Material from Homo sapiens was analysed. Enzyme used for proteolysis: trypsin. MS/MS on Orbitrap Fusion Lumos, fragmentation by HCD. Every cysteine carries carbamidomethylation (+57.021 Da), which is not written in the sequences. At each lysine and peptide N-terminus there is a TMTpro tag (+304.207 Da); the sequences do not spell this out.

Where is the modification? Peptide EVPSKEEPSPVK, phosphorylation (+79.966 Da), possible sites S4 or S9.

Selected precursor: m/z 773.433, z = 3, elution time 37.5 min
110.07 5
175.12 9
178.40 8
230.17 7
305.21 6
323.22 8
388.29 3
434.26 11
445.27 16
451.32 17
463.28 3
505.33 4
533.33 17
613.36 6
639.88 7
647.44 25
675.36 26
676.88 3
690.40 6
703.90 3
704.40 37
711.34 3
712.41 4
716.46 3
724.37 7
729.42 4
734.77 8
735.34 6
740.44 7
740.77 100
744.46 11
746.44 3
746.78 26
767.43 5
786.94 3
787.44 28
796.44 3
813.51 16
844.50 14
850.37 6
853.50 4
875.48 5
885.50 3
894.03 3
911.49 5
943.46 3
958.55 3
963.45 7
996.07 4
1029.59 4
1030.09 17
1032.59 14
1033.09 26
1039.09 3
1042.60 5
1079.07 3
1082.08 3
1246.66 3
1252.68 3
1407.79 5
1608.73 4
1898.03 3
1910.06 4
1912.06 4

The modification is assigned to S9: EVPSKEEPS(+79.97)PVK. The signal assigned to b6++ at 639.88, b7++ at 704.40 and b7+ at 1407.79 is compatible with S9 and not with S4.

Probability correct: 99%
Fragment annotation: {"intact tag": 305.21, "b1+": 434.26, "y1+": 451.32, "a2+": 505.33, "b2+": 533.33, "b6++": 639.88, "y3+": 647.44, "b7++": 704.40, "y4-H3PO4+": 716.46, "parent-H3PO4+++": 740.77, "int PSKE": 746.44, "parent-H2O+++": 767.43, "b9-H3PO4++": 787.44, "y5-H3PO4+": 813.51, "y10-H3PO4++": 844.50, "int PSKEE": 875.48, "b11-H3PO4++": 885.50, "y11-H3PO4++": 894.03, "y5+": 911.49, "b7+": 1407.79}